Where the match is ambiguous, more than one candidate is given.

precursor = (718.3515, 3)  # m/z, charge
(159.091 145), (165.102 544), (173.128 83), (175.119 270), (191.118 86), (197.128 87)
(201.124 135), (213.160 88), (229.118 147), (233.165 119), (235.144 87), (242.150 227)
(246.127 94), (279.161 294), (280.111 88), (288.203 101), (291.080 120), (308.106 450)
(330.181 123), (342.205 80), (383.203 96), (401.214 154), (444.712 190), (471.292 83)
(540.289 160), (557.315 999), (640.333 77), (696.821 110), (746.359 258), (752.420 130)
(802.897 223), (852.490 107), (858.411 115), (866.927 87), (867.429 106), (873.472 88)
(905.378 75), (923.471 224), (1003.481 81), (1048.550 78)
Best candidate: FC[+57.0215]LQLVELFDSEDPRER
Estimated confidence: 99%
Modified residues: carbamidomethylation on C2
Formula: C94H145N25O31S
Theoretical neutral mass: 2152.0259 Da
Error: +3.1 ppm
Share of listed intensity explained: 65%
Backbone bonds with an ion: 9 of 16
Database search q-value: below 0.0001
Protein: Serine/threonine protein phosphatase 2A regulatory subunit (PTTT1_LOCUS55656, A0A8J9SHK1)
Residues: 134-150
Organism: Phaeodactylum tricornutum
Residues whose order the peaks leave open: E7-D10, S11-D13, P14-E16
Ion assignments:
(159.091 145) none, (165.102 544) none, (173.128 83) none, (175.119 270) y1, (191.118 86) none, (197.128 87) none
(201.124 135) internal VE-CO, (213.160 88) internal LV, (229.118 147) internal VE, (233.165 119) none, (235.144 87) none, (242.150 227) internal LQ
(246.127 94) none, (279.161 294) y4++, (280.111 88) a2, (288.203 101) none, (291.080 120) none, (308.106 450) b2
(330.181 123) none, (342.205 80) internal LVE, (383.203 96) internal PRE, (401.214 154) none, (444.712 190) y7++, (471.292 83) none
(540.289 160) y4-NH3, (557.315 999) y4, (640.333 77) none, (696.821 110) y11++, (746.359 258) y12++, (752.420 130) none
(802.897 223) y13++, (852.490 107) none, (858.411 115) y14-NH3++, (866.927 87) y14++, (867.429 106) y14++ isotope, (873.472 88) none
(905.378 75) none, (923.471 224) y15++, (1003.481 81) y16++, (1048.550 78) none

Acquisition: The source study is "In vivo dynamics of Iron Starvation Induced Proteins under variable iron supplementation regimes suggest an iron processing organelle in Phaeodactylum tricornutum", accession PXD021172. Origin (species): Phaeodactylum tricornutum. Sample details: material: cells. The peptides come from proteins digested with trypsin. The peptides were measured on Q Exactive Plus.